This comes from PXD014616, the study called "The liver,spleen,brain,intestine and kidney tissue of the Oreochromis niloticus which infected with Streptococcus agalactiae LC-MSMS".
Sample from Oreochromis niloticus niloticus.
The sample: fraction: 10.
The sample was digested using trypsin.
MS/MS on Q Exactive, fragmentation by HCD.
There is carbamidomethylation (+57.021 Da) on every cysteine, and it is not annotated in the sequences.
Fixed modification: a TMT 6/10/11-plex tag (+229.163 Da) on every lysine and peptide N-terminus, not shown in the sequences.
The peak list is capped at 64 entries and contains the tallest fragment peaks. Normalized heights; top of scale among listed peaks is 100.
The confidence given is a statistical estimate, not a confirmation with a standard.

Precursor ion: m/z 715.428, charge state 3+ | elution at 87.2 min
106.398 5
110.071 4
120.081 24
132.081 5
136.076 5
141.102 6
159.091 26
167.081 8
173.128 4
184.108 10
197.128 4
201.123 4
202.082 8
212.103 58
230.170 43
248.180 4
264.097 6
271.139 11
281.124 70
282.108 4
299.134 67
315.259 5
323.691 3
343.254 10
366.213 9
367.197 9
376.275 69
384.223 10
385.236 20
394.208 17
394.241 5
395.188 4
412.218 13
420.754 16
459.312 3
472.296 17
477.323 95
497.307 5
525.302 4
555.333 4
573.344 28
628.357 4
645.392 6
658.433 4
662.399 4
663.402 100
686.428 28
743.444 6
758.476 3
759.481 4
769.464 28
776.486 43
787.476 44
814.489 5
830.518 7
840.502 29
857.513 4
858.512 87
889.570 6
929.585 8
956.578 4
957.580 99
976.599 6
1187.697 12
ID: LETLTAVPNSLLWTK
Est. probability: 99%
Modified residues: only the fixed ones | Monoisotopic mass: 2143.2658 Da | Intensity explained: 84% | Source protein: Potassium channel tetramerisation domain containing 12.2 (LOC100696715, A0A669C0Z0) | Taxon: Oreochromis niloticus | Precursor neutral mass: 2143.262 Da | Stretches of unproven order: P8-N9
Ion assignments: 663.402: y3; 957.580: b7; 477.323: y2; 858.512: b6; 281.124: int. PNS-18; 376.275: y1; 299.134: int. PNS; 212.103: int. PN; 787.476: b5; 776.486: y4; 230.170: tag ion; 840.502: b6-18; 573.344: b3; 769.464: b5-18; 686.428: b4; 159.091: W immonium; 472.296: b2; 412.218: int. PNSL; 1187.697: y8; 184.108: int. PN-28; 343.254: b1; 929.585: a7; 202.082: int. NS; 830.518: a6; 889.570: y5; 976.599: y6; 645.392: y3-18; 315.259: a1; 658.433: a4; 759.481: a5; 201.123: int. SL; 525.302: int. PNSLL; 555.333: b3-18; 173.128: int. SL-28; 197.128: int. VP; 758.476: y4-18; 323.691: y3-17^2; 459.312: y2-18